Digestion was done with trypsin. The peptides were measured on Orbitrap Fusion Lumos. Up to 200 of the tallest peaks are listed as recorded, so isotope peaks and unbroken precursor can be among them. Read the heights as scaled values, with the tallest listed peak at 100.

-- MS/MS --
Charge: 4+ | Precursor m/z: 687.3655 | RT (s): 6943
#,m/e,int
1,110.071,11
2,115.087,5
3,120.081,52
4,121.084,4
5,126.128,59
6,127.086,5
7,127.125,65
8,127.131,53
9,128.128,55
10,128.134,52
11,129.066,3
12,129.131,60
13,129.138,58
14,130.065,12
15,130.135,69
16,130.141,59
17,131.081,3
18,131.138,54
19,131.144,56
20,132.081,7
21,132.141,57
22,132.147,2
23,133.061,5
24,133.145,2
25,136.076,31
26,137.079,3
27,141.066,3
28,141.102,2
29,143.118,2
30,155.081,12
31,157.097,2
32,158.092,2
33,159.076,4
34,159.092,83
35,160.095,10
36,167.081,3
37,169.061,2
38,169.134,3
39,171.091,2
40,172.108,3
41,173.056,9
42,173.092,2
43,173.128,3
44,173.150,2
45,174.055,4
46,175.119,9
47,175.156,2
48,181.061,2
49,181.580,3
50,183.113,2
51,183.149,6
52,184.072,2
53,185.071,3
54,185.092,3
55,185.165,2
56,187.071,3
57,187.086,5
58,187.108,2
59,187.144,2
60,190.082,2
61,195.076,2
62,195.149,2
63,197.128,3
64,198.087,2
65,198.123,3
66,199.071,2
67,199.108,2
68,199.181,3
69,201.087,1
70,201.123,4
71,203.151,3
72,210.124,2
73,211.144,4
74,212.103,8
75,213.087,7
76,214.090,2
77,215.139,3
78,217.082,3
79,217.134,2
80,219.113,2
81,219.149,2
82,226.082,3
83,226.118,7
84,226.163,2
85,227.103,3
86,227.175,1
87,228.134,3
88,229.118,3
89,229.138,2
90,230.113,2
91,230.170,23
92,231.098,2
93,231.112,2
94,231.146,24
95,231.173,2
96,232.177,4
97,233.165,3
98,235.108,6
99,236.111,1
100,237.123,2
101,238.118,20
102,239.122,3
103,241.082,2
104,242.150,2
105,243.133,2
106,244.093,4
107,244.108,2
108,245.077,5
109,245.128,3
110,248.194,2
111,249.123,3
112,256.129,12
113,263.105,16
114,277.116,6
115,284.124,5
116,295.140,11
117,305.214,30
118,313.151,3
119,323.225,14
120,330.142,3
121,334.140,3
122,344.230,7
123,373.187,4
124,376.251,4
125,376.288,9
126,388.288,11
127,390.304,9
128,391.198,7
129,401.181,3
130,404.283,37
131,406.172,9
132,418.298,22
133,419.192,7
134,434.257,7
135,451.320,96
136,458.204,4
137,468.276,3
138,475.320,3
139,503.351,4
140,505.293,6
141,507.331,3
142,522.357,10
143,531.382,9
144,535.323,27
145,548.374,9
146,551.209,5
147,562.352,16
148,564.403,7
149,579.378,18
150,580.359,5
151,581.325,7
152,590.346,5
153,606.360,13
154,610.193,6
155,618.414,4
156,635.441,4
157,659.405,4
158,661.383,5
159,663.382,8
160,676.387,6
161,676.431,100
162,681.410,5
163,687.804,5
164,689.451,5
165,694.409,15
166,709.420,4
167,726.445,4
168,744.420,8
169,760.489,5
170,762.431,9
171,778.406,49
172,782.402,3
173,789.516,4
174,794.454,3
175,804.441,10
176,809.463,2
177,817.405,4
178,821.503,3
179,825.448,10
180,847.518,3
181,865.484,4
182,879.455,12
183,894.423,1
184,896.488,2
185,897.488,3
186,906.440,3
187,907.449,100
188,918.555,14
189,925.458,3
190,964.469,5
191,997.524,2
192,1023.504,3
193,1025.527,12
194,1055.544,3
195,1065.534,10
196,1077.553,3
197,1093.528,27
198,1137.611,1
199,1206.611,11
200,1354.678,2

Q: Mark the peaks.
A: 451.32 y1 +K[TMTpro], 226.16 y1^2, 579.38 y2 +Q, 676.43 y3 +P, 789.52 y4 +I, 404.28 b1 +[TMTpro]-V, 535.32 b2 +M, 606.36 b3 +A, 663.38 b4 +G, 778.41 b5 +D, 907.45 b6 +E, 1093.53 b7 +W, 1206.61 b8 +L, 562.35 y2-17, 659.41 y3-17, 468.28 y5-17^2, 376.29 a1, 507.33 a2, 879.46 a6, 1065.53 a7, 127.09 int. GP-28, 129.07 int. AG, 131.08 int. GT-28, 141.07 int. GT-18, 155.08 int. GP, 159.08 int. GT, 169.06 int. EG-18, 173.06 int. GD, 183.15 int. IP-28, 187.07 int. EG, 198.12 int. PQ-28, 211.14 int. IP, 212.10 int. GPG, 217.08 int. DE-28, 226.12 int. PQ, 238.12 int. PGT-18, 244.09 int. AGD, 245.08 int. DE, 249.12 int. FE-28, 256.13 int. PGT, 277.12 int. FE, 284.12 int. EGP, 313.15 int. GPGT, 334.14 int. FEG, 419.19 int. PGTY, 120.08 imm(F), 136.08 imm(Y), 159.09 imm(W), 305.21 cleaved tag, 126.13 tag reporter, 127.13 tag reporter, 127.13 tag reporter, 128.13 tag reporter, 128.13 tag reporter, 129.13 tag reporter, 129.14 tag reporter, 130.14 tag reporter, 130.14 tag reporter, 131.14 tag reporter, 131.14 tag reporter, 132.14 tag reporter, 132.15 tag reporter, 133.15 tag reporter, 121.08 imm(F)+i, 137.08 imm(Y)+i, 160.10 imm(W)+i, 239.12 int. PGT-18+i

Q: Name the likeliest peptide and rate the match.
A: [TMTpro]-VMAGDEWLFEGPGTYIPQK[TMTpro]
Chance of being right: 0.99
Likely interfering peptide: [TMTpro]-EFIMAELLQTEK[TMTpro]/3 at m/z 687.39, with 580.36 y2, 581.33 b2, 681.41 y3, 694.41 b3, 809.46 y4, 825.45 b4, 896.49 b5, 1025.53 b6